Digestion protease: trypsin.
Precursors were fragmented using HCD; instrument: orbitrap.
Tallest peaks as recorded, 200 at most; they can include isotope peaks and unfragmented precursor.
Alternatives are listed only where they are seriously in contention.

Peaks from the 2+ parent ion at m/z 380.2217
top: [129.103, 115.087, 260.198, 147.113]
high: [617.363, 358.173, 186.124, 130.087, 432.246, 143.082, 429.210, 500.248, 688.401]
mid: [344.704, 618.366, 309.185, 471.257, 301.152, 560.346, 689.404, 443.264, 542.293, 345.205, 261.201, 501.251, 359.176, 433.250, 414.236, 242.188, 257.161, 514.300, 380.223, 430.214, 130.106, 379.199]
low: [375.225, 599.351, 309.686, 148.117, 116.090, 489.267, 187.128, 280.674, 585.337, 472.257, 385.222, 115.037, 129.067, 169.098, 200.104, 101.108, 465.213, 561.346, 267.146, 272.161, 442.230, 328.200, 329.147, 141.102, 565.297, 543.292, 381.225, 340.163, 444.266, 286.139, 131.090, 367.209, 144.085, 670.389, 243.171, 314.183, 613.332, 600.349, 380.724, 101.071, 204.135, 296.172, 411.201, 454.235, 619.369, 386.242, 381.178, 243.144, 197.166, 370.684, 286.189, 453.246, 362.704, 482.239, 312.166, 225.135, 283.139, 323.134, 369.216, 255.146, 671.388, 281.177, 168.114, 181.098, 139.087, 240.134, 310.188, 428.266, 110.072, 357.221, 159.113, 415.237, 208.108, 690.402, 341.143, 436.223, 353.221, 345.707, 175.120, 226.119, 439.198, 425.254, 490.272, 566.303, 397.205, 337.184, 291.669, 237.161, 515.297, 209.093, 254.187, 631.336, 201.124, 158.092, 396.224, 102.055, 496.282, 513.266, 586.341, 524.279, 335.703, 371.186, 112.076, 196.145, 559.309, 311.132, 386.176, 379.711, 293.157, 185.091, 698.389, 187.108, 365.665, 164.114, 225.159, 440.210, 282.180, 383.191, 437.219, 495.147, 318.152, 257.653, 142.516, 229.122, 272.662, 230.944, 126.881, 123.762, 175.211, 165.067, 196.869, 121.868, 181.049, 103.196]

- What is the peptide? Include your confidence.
  AAGKGDLK - very high, 99%

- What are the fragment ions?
  101.071 int AG-CO
101.108 K immonium
115.087 a2
116.090 a2 13C
129.067 int AG
129.103 y1-H2O
130.087 y1-NH3
130.106 y1-H2O 13C
131.090 y1-NH3 13C
143.082 b2
144.085 b2 13C
147.113 y1
148.117 y1 13C
186.124 int GK
187.128 int GK 13C
200.104 b3
242.188 y2-H2O
243.144 int GKG
243.171 y2-NH3
257.161 int AGK
260.198 y2
261.201 y2 13C
272.161 y5-NH3^2
272.662 y5-NH3^2 13C
280.674 y5^2
281.177 y5^2 13C
286.139 int GDL
301.152 int KGD
309.185 y6^2
309.686 y6^2 13C
310.188 y6^2 13C2
314.183 int AGKG
328.200 b4
335.703 y7-H2O^2
344.704 y7^2
345.205 y7^2 13C
345.707 y7^2 13C2
358.173 int GKGD
359.176 int GKGD 13C
367.209 b5-H2O
375.225 y3
380.223 parent^2
380.724 parent^2 13C
385.222 b5
414.236 y4-H2O
415.237 y4-H2O 13C
432.246 y4
433.250 y4 13C
482.239 b6-H2O
500.248 b6
501.251 b6 13C
560.346 y5
561.346 y5 13C
585.337 a7
586.341 a7 13C
599.351 y6-H2O
600.349 y6-H2O 13C
613.332 b7
617.363 y6
618.366 y6 13C
619.369 y6 13C2
670.389 y7-H2O
671.388 y7-H2O 13C
688.401 y7
689.404 y7 13C
690.402 y7 13C2

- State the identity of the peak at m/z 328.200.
  The signal at m/z 328.200 is annotated b4: the first 4 residues (AAGK), charge 1+.